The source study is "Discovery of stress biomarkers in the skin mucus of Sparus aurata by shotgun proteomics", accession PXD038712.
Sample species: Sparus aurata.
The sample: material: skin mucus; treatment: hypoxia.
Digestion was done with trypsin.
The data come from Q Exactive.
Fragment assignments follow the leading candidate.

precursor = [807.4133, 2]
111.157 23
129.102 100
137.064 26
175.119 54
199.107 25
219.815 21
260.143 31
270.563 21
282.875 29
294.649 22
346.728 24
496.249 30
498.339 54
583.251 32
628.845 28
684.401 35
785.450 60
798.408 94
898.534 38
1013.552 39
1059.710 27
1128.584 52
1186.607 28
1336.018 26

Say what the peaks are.
175.119 y1 | 199.107 a2 | 260.143 internal MK | 498.339 y4 | 583.251 b5-H2O | 628.845 y11++ | 684.401 y6 | 785.450 y7 | 798.408 p-H2O++ | 898.534 y8 | 1013.552 y9 | 1128.584 y10

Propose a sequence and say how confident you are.
EPMKDDLTGEPLIR (near certain, 99%)